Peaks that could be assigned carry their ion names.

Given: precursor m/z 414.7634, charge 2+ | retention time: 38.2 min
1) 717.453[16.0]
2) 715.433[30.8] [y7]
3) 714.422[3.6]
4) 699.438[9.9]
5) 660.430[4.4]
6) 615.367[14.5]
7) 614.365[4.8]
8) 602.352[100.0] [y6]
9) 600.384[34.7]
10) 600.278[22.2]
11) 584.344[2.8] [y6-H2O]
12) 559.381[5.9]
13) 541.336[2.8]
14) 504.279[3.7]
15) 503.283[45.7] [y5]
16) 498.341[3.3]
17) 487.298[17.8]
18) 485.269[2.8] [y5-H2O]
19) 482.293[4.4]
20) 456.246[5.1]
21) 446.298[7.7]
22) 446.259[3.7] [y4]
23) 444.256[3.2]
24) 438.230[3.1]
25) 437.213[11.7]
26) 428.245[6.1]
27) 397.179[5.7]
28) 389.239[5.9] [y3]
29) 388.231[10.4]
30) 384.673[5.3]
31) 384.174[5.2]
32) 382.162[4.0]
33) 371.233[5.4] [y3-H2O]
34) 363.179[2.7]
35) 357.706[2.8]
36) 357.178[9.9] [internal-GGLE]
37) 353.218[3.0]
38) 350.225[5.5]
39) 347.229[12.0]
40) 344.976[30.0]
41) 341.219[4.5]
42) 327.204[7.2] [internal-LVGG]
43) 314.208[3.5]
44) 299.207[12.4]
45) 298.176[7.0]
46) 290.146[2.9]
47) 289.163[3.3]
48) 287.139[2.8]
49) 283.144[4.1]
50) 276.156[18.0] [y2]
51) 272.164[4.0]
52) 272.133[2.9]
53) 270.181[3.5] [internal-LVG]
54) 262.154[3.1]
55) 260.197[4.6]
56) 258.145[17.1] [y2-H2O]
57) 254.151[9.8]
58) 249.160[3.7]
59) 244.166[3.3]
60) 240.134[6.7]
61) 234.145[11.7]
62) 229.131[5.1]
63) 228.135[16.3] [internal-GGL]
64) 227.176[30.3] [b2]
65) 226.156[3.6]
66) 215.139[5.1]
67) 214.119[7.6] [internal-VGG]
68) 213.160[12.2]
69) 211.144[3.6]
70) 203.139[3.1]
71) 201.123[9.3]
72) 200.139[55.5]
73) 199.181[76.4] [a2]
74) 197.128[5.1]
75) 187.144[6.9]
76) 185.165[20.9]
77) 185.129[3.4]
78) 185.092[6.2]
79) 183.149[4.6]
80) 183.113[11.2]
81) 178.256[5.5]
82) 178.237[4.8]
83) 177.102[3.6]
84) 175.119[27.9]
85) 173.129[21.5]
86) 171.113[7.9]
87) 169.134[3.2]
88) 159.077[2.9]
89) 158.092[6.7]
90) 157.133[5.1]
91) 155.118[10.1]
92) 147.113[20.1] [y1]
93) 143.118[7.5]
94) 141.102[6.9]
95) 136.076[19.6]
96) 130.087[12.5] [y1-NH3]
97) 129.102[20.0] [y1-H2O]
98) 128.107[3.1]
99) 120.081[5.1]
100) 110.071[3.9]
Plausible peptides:
  LLVGGLEK, 99%
Formula: C38H69N9O11 | Calculated monoisotopic mass: 827.5117 Da | Cleavages seen: 7 of 7

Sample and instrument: Material from Moorella thermoacetica ATCC 39073 was analysed. Recorded for this sample: strain: ATCC 39073. Protease used: trypsin. The measurements used Orbitrap Fusion Lumos as the mass spectrometer and HCD for fragmentation.